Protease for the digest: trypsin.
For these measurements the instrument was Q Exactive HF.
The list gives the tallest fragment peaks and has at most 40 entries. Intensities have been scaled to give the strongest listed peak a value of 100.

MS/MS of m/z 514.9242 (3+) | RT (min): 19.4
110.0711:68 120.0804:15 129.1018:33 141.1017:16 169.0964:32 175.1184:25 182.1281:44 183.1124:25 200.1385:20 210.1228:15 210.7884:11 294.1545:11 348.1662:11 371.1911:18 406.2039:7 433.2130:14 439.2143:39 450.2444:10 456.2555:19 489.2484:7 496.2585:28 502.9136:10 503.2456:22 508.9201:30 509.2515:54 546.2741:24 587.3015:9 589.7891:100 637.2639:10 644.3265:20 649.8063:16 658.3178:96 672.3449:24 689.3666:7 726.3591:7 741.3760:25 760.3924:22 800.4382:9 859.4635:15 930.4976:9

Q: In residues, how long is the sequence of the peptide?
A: A total of 13 residues.

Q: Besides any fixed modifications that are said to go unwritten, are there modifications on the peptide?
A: No, nothing to report.

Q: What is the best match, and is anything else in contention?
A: QVHSNSFMRPSPR (confidence 0.99)

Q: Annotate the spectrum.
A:
m/z 589.7891: y10++
m/z 658.3178: y11++
m/z 110.0711: imm. H
m/z 509.2515: p-NH3+++
m/z 439.2143: y11+++
m/z 508.9201: p-H2O+++
m/z 175.1184: y1
m/z 546.2741: y9++
m/z 200.1385: a2
m/z 456.2555: y4
m/z 649.8063: y11-NH3++
m/z 120.0804: imm. F
m/z 210.1228: b2-H2O
m/z 348.1662: b3-NH3
m/z 489.2484: y8++